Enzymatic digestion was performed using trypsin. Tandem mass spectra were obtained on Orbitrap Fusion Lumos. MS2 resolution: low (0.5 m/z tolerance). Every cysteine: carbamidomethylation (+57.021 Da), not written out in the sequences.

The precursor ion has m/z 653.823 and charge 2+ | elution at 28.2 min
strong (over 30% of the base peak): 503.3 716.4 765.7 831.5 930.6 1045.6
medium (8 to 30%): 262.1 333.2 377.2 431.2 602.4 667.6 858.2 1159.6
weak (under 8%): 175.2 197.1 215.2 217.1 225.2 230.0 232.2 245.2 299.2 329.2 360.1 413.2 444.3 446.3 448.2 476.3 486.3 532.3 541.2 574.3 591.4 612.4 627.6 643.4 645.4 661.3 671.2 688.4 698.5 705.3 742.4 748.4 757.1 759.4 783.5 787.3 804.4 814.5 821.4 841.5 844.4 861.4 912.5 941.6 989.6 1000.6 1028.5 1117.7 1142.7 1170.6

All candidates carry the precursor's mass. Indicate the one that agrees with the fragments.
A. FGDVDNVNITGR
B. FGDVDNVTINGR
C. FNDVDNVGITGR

Answer: C (FNDVDNVGITGR). Number of matched b and y ions: 7 for A, 4 for B and 18 for C.

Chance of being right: 0.99
Annotation:
mz,ion
175.2,y1+ +R
232.2,y2+ +G
333.2,y3+ +T
446.3,y4+ +I
503.3,y5+ +G
602.4,y6+ +V
716.4,y7+ +N
831.5,y8+ +D
930.6,y9+ +V
1045.6,y10+ +D
1159.6,y11+ +N
262.1,b2+ +FN
377.2,b3+ +D
476.3,b4+ +V
591.4,b5+ +D
705.3,b6+ +N
804.4,b7+ +V
861.4,b8+ +G
215.2,y2-NH3+
486.3,y5-NH3+
698.5,y7-H2O+
814.5,y8-NH3+
912.5,y9-H2O+
1028.5,y10-NH3+
1142.7,y11-NH3+
245.2,b2-NH3+
360.1,b3-NH3+
574.3,b5-NH3+
688.4,b6-NH3+
787.3,b7-NH3+
844.4,b8-NH3+
448.2,a4+